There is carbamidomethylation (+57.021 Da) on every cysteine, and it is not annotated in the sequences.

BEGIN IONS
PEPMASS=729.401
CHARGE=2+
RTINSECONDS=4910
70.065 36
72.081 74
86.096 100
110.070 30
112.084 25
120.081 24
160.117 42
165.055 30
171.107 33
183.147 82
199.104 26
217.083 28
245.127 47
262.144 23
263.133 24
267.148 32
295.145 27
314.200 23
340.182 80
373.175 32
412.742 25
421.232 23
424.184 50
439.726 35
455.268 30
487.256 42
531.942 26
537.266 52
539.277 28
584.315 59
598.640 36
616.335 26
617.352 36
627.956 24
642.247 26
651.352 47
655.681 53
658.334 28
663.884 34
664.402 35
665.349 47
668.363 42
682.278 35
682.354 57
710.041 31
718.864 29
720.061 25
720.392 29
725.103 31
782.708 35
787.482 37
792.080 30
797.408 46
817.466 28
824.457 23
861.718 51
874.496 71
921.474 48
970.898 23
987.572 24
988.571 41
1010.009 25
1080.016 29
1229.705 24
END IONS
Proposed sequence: MPLELGTVLSIER
Certainty: fairly high, 90%
Also possible: none in contention
PTMs: none | Calculated monoisotopic mass: 1456.7960 Da | Matched intensity: 23% | Bonds covered: 6 of 12 | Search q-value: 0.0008 | Protein: Protein HGH1 homolog (L484_006521, W9QMW3) | Precursor neutral mass: 1456.787 Da | Residues the ladder does not order: L3-E4, T7-V8, L9-R13
Peak labels: 86.096: L/I immonium; 72.081: V immonium; 874.496: y8+; 584.315: b5+; 487.256: y4-NH3+; 70.065: P immonium; 617.352: y5+; 663.884: y12++; 720.392: precursor-H2O++; 817.466: y7+; 987.572: y9+; 1229.705: y11+

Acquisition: In terms of species, the sample is from Morus alba. The proteins were cleaved with trypsin. The peptide ions were fragmented by CID; the mass spectrometer was 6550 iFunnel Q-TOF LC/MS.